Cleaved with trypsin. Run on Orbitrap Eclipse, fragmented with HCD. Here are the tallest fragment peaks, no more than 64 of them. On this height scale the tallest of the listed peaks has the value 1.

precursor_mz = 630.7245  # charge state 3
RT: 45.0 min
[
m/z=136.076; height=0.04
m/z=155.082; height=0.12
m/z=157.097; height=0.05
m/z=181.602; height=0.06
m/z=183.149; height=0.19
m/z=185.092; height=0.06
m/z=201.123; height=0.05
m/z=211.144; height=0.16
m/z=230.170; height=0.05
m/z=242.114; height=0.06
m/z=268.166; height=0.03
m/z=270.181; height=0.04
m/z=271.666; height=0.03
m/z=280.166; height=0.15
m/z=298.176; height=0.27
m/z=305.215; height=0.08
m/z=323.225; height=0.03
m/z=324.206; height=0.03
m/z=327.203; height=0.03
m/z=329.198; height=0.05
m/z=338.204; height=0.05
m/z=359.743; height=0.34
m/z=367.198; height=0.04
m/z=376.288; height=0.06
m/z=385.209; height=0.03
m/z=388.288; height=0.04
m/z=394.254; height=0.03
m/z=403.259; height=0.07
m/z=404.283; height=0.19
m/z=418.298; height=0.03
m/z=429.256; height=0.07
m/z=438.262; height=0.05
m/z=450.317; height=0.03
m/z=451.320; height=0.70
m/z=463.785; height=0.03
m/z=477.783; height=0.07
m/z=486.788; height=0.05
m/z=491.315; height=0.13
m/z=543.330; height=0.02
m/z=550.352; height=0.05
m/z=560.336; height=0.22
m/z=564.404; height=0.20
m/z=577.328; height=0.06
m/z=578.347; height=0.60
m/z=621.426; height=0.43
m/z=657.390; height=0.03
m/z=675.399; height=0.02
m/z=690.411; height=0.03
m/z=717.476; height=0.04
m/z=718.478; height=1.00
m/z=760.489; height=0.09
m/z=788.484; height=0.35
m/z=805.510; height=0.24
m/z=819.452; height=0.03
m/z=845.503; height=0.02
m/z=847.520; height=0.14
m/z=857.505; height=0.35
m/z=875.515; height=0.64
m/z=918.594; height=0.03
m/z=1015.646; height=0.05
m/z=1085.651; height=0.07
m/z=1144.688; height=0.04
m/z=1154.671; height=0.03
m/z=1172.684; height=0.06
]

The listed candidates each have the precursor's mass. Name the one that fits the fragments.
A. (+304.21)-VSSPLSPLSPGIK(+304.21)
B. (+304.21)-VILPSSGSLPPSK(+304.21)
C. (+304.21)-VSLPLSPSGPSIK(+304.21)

Answer: A
The b and y ions that match come to 17 for A, 2 for B and 7 for C.

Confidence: very strong, 99%
Assigned peaks: 155.082 PG internal | 157.097 SP-CO internal | 183.149 PL-CO internal | 185.092 SP internal | 201.123 LS internal | 211.144 PL internal | 242.114 SPG internal | 268.166 PGI internal | 280.166 SPL-H2O internal | 298.176 SPL internal | 305.215 cleaved tag | 359.743 y4²⁺ | 376.288 a1 | 385.209 SSPL internal | 394.254 y5-H2O²⁺ | 403.259 y5²⁺ | 404.283 b1 | 451.320 y1 | 491.315 b2 | 543.330 y8-NH3²⁺ | 550.352 a3 | 560.336 b3-H2O | 564.404 y2 | 578.347 b3 | 621.426 y3 | 657.390 b4-H2O | 675.399 b4 | 718.478 y4 | 760.489 a5 | 788.484 b5 | 805.510 y5 | 847.520 a6 | 857.505 b6-H2O | 875.515 b6 | 918.594 y6 | 1015.646 y7 | 1085.651 b8 | 1144.688 a9 | 1154.671 b9-H2O | 1172.684 b9